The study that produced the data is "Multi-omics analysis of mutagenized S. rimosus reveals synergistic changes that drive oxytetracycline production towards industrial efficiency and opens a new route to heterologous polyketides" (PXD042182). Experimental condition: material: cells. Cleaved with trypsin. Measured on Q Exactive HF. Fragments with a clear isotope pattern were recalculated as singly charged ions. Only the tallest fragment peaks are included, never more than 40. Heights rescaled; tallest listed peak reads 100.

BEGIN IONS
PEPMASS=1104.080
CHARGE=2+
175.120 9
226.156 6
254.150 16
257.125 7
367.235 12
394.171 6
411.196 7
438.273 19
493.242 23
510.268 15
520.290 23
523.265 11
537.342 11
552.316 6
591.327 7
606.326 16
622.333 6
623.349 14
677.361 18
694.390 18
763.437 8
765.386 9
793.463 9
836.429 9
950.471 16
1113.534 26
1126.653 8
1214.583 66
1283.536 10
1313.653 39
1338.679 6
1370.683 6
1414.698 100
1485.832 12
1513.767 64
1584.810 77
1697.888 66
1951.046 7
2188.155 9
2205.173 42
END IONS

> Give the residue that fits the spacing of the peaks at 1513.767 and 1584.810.
The observed gap, 71.043, agrees with the residue mass of alanine (A), 71.037.

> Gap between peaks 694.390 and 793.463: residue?
The two peaks differ by 99.073; this matches valine (V), residue mass 99.068.

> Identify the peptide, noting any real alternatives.
AANPGVLAVTVTYNASSAPTFR
Probability correct: 99%

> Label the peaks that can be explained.
y13 = 1414.698, y15 = 1584.810, y16 = 1697.888, y11 = 1214.583, y14 = 1513.767, y12 = 1313.653, y10 = 1113.534, y4 = 520.290, b6-NH3 = 493.242, PGVLA internal = 438.273, b8 = 694.390, b8-NH3 = 677.361, PGV internal = 254.150, y9 = 950.471, b7-NH3 = 606.326, b6 = 510.268, b7 = 623.349, PGVL internal = 367.235, PGVLAV internal = 537.342, y8 = 836.429, y7 = 765.386, y1 = 175.120, b9 = 793.463, y5 = 591.327, y19 = 1951.046, b3 = 257.125, b5 = 411.196, b5-NH3 = 394.171

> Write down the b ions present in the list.
b3, b5, b6, b7, b8 and b9.